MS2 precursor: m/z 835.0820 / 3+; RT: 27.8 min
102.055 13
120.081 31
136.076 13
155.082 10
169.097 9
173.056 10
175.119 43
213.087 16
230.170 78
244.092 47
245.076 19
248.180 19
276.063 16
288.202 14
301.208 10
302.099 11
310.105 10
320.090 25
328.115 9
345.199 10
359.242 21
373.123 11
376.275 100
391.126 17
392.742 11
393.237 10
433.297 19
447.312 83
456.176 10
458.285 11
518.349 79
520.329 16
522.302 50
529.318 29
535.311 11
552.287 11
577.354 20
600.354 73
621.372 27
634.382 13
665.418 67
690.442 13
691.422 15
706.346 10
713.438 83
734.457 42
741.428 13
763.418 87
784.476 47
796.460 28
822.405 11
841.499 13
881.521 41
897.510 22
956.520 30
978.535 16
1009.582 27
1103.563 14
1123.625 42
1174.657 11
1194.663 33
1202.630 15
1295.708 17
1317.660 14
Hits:
- [+229.1629]-DIAAIAGDM[+15.9949]VDC[+57.0215]ETMFAAK[+229.1629] [99%]
Modified residues: a TMT 6/10/11-plex tag on the N-terminus, oxidation on M9, carbamidomethylation on C12 and a TMT 6/10/11-plex tag on K19; Theoretical neutral mass: 2502.2210 Da; Mass error: +1.3 ppm; Intensity explained: 55%
Assignments:
102.055 13 Imm-E
120.081 31 Imm-F
136.076 13 ?
155.082 10 ?
169.097 9 ?
173.056 10 int. GD
175.119 43 ?
213.087 16 ?
230.170 78 cleaved tag
244.092 47 int. AGD
245.076 19 ?
248.180 19 ?
276.063 16 int. DC[+57.0215]
288.202 14 ?
301.208 10 ?
302.099 11 ?
310.105 10 ?
320.090 25 int. GDM[+15.9949]
328.115 9 ?
345.199 10 b1
359.242 21 ?
373.123 11 ?
376.275 100 y1
391.126 17 int. C[+57.0215]ET
392.742 11 ?
393.237 10 ?
433.297 19 ?
447.312 83 y2
456.176 10 ?
458.285 11 b2
518.349 79 y3
520.329 16 ?
522.302 50 ?
529.318 29 b3
535.311 11 ?
552.287 11 ?
577.354 20 ?
600.354 73 b4
621.372 27 ?
634.382 13 ?
665.418 67 y4
690.442 13 ?
691.422 15 ?
706.346 10 ?
713.438 83 b5
734.457 42 ?
741.428 13 ?
763.418 87 ?
784.476 47 b6
796.460 28 y5
822.405 11 ?
841.499 13 b7
881.521 41 ?
897.510 22 y6
956.520 30 b8
978.535 16 ?
1009.582 27 ?
1103.563 14 b9
1123.625 42 ?
1174.657 11 ?
1194.663 33 ?
1202.630 15 b10
1295.708 17 ?
1317.660 14 b11

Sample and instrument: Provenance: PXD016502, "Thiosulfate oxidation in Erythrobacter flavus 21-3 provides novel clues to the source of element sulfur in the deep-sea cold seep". The sample was obtained from Qipengyuania flava. Experimental condition: strain: 21-3; genome: CP032228; material: cells; genotype: wild type; medium: 2216E marine broth in artificial seawater. The digestion used trypsin. Mass spectrometer Q Exactive Plus, fragmentation HCD.